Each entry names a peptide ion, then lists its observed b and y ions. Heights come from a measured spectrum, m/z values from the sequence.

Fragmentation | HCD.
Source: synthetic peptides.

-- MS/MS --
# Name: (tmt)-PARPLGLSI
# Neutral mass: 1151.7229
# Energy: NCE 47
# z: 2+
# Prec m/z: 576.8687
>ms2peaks
132.10/62% <y1+>
219.13/100% <y2+>
326.21/9% <b4++>
327.22/6% <b1+>
332.22/3% <y3+>
382.75/9% <b5++>
398.26/78% <b2+>
411.26/41% <b6++>
467.81/12% <b7++>
502.32/6% <y5+>
511.32/22% <b8++>
554.36/9% <b3+>
599.38/34% <y6+>
651.41/3% <b4+>
755.48/9% <y7+>
821.52/22% <b6+>
826.51/9% <y8+>
934.60/3% <b7+>

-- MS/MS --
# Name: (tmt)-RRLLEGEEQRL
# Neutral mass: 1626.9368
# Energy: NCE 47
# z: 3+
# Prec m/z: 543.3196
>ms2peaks
132.10/33% <y1+>
193.64/15% <b1++>
271.69/33% <b2++>
288.20/23% <y2+>
384.77/10% <b4++>
386.27/25% <b1+>
416.26/100% <y3+>
449.30/44% <b5++>
477.81/27% <b6++>
542.33/92% <b7++>
545.30/33% <y4+>
606.85/87% <b8++>
621.84/12% <y10++>
670.88/81% <b9++>
674.35/12% <y5+>
731.37/67% <y6+>
860.41/63% <y7+>
973.49/40% <y8+>
1086.58/13% <y9+>

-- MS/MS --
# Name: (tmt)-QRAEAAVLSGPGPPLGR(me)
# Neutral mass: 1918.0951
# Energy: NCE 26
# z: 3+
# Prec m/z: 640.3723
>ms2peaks
189.13/6% <y1+>
246.16/2% <y2+>
277.18/16% <y5++>
354.21/68% <y7++>
357.71/10% <b4++>
382.72/26% <y8++>
393.23/4% <b5++>
426.24/12% <y9++>
428.75/12% <b6++>
456.29/6% <y4+>
478.28/47% <b7++>
482.78/11% <y10++>
534.82/92% <b8++>
553.35/22% <y5+>
578.34/75% <b9++>
606.85/100% <b10++>
610.37/16% <y6+>
655.37/8% <b11++>
683.89/31% <b12++>
707.42/50% <y7+>
764.44/30% <y8+>
837.48/4% <b15++>
851.47/38% <y9+>
856.48/4% <b6+>
865.99/6% <b16++>
955.55/11% <b7+>
964.56/10% <y10+>
1068.64/10% <b8+>
1155.67/9% <b9+>
1212.69/12% <b10+>